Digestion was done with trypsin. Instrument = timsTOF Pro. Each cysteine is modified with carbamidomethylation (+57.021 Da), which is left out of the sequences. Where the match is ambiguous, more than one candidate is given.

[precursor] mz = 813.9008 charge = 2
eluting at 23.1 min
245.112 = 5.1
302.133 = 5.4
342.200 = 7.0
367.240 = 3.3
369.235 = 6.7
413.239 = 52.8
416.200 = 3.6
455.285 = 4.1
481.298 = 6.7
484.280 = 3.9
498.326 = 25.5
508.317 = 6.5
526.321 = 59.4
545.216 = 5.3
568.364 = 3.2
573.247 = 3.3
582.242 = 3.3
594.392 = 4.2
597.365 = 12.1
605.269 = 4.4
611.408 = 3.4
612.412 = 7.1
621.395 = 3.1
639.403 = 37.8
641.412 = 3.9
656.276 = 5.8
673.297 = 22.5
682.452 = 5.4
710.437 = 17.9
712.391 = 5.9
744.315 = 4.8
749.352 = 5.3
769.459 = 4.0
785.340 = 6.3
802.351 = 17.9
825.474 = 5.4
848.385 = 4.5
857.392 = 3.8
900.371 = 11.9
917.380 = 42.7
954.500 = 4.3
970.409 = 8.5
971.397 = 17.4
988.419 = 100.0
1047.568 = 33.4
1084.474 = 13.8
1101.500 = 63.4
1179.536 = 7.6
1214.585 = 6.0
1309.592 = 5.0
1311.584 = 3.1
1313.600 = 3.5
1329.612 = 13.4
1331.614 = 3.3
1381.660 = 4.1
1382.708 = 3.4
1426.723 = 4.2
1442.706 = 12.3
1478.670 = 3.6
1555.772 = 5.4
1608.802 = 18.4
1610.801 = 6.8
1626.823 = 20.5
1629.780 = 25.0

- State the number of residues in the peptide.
  Residue count: 15.

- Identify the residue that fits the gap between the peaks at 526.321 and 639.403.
  The distance between the peaks is 113.082, which fits the residue mass of leucine or isoleucine (L/I), 113.084.

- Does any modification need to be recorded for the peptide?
  No, nothing to report.

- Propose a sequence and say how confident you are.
  ALLDILADEKENGPE
P(correct): 90%
Close rivals: none close

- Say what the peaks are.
  245.112,y2
302.133,y3
342.200,int LLD
413.239,b4
455.285,int LLDI
498.326,a5
508.317,b5-H2O
526.321,b5
545.216,y5
611.408,a6
621.395,b6-H2O
639.403,b6
656.276,y6-NH3
710.437,b7
802.351,y7
825.474,b8
917.380,y8
954.500,b9
970.409,y9-H2O
971.397,y9-NH3
988.419,y9
1084.474,y10-NH3
1101.500,y10
1214.585,y11
1311.584,y12-H2O
1329.612,y12
1382.708,b13
1442.706,y13
1555.772,y14
1626.823,p

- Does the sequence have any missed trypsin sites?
  missed=1; after K10.

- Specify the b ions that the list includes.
  b4, b5, b6, b7, b8, b9 and b13.

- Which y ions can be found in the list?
  y2, y3, y5, y7, y8, y9, y10, y11, y12, y13 and y14.

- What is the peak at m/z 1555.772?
  You are looking at y14 at m/z 1555.772, which corresponds to the last 14 residues (LLDILADEKENGPE), charge 1+.